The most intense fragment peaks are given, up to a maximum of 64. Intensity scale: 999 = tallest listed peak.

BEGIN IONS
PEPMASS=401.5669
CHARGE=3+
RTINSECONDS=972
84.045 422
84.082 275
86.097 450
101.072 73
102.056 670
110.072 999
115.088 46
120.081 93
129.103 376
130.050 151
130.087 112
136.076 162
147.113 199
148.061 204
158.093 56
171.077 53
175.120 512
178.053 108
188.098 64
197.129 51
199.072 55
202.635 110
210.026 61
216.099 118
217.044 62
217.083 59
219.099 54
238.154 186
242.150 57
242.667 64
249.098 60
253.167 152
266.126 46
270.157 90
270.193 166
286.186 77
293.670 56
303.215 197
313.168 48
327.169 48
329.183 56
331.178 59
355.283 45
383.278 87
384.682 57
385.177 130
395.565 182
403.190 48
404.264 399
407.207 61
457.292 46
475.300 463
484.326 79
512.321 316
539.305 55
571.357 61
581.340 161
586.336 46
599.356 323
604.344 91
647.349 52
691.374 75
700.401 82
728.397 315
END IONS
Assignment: LRLESEATKR - almost certain, 99%
Modifications: none
Formula: C50H91N17O17
Calculated mass: 1201.6779 Da
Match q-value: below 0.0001
Protein: Ribosome-associated complex subunit SSZ1 (FUG_LOCUS55239, A0A2H3FXT0)
Position in protein: 275-284
Taxon: Gibberella zeae
Fragment annotation:
102.056 immonium E
175.120 y1
475.300 y4
86.097 immonium L/I
84.045 immonium E-H2O
404.264 y3
599.356 b5
512.321 b4
728.397 b6
84.082 immonium K-NH3
303.215 y2
238.154 y4++
395.565 prec-H2O+++
270.193 b2
581.340 b5-H2O
253.167 b2-NH3
202.635 y3++
604.344 y5
383.278 b3
700.401 a6
484.326 a4
286.186 y2-NH3
691.374 y6
571.357 a5
217.083 int(ES)
293.670 y5-H2O++
158.093 y1-NH3
199.072 int(ES-H2O)
586.336 y5-H2O
457.292 y4-H2O
355.283 a3

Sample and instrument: Sample source (organism): Fusarium graminearum. Recorded for this sample: extract: stress granule-enriched fraction. Digestion enzyme: trypsin. Acquisition was done on Q Exactive.